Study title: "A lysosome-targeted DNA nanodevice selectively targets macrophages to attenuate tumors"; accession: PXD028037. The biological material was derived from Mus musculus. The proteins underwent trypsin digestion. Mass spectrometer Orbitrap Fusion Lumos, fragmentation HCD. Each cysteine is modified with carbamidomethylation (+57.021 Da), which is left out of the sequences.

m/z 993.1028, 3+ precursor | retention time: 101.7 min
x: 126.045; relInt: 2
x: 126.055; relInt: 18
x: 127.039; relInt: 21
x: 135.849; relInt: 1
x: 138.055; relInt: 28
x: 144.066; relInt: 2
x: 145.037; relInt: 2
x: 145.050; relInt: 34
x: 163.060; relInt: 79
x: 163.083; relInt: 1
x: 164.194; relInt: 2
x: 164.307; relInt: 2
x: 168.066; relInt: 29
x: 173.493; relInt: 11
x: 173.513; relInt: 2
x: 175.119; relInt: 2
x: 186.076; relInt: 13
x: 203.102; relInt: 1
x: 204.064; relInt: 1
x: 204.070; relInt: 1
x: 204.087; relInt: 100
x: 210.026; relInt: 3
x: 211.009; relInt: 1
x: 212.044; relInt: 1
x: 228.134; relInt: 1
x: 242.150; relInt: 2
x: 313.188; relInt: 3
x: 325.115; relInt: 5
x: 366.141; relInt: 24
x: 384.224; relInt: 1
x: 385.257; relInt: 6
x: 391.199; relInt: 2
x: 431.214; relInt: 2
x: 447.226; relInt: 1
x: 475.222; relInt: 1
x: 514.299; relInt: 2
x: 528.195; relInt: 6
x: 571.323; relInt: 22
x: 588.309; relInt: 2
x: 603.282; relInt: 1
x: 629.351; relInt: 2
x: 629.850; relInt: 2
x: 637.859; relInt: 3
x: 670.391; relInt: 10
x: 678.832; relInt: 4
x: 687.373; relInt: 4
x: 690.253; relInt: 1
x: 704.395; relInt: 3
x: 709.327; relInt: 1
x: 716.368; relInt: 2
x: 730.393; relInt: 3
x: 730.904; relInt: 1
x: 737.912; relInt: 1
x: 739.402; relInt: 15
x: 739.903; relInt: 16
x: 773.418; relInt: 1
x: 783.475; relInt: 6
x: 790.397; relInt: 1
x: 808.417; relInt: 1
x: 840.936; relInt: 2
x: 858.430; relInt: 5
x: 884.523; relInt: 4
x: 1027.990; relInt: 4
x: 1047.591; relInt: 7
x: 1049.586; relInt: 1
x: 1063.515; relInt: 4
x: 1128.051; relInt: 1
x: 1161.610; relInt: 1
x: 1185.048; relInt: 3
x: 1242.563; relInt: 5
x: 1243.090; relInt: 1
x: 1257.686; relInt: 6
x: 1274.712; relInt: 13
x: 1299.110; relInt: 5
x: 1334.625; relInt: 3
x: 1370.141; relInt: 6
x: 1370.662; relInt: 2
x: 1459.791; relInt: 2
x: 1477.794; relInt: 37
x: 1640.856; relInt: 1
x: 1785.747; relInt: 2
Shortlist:
- LN[+1702.5813]YTLVGEPLR (prob. 0.90)
Modified residues: an N-glycan of composition HexNAc2Hex8 on N2 | Elemental formula: C122H201N17O67 | Mass error: +0.7 ppm | Measured neutral mass: 2976.287 Da | Stretches of unproven order: L1-N2, P9-L10
Fragment assignments: 175.119: y1 +R, 385.257: y3 +PL, 514.299: y4 +E, 571.323: y5 +G, 670.391: y6 +V, 783.475: y7 +L, 884.523: y8 +T, 1047.591: y9 +Y, 228.134: b2 +LN, 391.199: b3 +Y, 704.395: b6 +TLV, 475.222: b4-NH3, 588.309: b5-NH3, 687.373: b6-NH3, 138.055: oxonium HexNAc fragment, 144.066: oxonium HexNAc fragment, 168.066: oxonium HexNAc-2H2O, 186.076: oxonium HexNAc-H2O, 204.087: oxonium HexNAc, 366.141: oxonium HexHexNAc, 528.195: oxonium Hex2HexNAc, 637.859: Y0++, 739.402: Y1++, 840.936: Y2++, 1274.712: Y0, 1477.794: Y1, 739.903: Y1++ isotope